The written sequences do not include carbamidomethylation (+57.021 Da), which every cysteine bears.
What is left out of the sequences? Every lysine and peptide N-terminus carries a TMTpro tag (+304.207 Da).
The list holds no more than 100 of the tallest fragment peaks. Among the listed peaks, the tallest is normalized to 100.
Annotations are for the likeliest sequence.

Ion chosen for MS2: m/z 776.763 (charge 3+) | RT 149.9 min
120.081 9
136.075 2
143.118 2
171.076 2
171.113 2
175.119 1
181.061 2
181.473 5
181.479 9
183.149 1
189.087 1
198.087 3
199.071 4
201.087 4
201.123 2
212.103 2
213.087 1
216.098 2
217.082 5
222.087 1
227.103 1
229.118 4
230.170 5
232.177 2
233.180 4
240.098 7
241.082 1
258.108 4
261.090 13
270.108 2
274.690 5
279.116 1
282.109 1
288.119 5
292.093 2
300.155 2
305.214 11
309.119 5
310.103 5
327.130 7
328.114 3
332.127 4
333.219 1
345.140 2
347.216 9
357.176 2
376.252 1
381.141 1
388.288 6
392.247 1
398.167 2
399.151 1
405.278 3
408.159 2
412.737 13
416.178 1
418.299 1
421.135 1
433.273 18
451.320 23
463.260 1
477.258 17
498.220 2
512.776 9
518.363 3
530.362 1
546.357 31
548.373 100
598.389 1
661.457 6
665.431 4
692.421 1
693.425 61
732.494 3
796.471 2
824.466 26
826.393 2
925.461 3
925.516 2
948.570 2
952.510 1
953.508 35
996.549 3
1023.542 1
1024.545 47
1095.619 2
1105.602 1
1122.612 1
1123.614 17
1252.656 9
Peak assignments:
451.320: y1
548.373: y2
274.690: y2^2
661.457: y3
732.494: y4
948.570: y6
433.273: b1
546.357: b2
693.425: b3
824.466: b4
953.508: b5
1024.545: b6
1123.614: b7
1252.656: b8
530.362: y2-H2O
1105.602: b7-H2O
405.278: a1
518.363: a2
665.431: a3
796.471: a4
925.516: a5
996.549: a6
1095.619: a7
143.118: internal AV-CO
171.113: internal AV
189.087: internal SE-CO
198.087: internal QS-H2O
199.071: internal SE-H2O
201.087: internal EA
201.123: internal VE-CO
216.098: internal QS
217.082: internal SE
229.118: internal VE
240.098: internal EQ-H2O
258.108: internal EQ
261.090: internal ME
270.108: internal SEA-H2O
279.116: internal FM
288.119: internal SEA
300.155: internal EAV
327.130: internal EQS-H2O
332.127: internal MEA
345.140: internal EQS
357.176: internal VEQ
408.159: internal FME
416.178: internal QSEA
120.081: immonium F
305.214: whole tag
Peptide matches: {"QLFMEAVEQSEALPK": "99%"}
Modifications: only the fixed ones | Matched intensity: 79% | Cleavages seen: 13 of 14 | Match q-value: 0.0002 | Measured neutral mass: 2327.267 Da | Order not fixed by the main ion series: S10-E11

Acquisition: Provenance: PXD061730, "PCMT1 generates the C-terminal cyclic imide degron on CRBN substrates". The study covers Homo sapiens and Mus musculus. Protease: trypsin. Spectra from Orbitrap Eclipse, fragmentation method HCD.